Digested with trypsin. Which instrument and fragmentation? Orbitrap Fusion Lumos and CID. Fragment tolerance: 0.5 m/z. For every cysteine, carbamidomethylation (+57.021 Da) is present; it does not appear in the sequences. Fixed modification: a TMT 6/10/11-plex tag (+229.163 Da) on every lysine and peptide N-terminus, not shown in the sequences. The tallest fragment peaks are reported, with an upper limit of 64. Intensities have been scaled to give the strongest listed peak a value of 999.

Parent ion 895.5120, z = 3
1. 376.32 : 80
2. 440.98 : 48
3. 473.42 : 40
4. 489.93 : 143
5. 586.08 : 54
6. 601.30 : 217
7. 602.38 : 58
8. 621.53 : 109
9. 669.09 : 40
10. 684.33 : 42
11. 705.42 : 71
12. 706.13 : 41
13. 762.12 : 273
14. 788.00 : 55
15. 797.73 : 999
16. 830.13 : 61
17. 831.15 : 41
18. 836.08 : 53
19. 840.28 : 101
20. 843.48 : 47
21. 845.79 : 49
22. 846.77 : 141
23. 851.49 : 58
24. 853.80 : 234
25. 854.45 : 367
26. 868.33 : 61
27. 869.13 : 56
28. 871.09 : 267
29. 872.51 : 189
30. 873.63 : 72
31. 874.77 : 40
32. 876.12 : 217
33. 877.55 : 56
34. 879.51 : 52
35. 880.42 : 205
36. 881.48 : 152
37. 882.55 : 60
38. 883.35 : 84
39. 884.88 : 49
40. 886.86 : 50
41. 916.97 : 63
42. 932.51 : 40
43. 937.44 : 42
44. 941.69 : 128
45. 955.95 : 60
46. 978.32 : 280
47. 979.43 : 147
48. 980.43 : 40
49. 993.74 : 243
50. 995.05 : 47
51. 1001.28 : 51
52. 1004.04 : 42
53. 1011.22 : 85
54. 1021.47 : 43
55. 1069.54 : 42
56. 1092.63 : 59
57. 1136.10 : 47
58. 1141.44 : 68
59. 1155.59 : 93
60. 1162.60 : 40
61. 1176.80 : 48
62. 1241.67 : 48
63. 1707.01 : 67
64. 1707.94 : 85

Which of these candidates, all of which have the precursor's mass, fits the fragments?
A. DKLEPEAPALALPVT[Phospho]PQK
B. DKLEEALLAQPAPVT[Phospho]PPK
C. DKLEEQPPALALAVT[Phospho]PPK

A, peptide DKLEPEAPALALPVT[Phospho]PQK. In terms of matched b and y ions, the counts are 17 for A, 5 for B and 6 for C.

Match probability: 99%
Fragment matches: 376.32 y1; 601.30 y3; 978.32 y6; 489.93 y6++; 1162.60 y8; 871.09 y14++; 1241.67 b7; 621.53 b7++; 705.42 b9++; 762.12 b10++; 797.73 b11++; 1707.01 b12; 854.45 b12++; 1155.59 b17++; 880.42 y6-H3PO4; 993.74 b15-H3PO4++ or y7-H3PO4; 602.38 y3 iso1; 979.43 y6 iso1; 1707.94 b12 iso1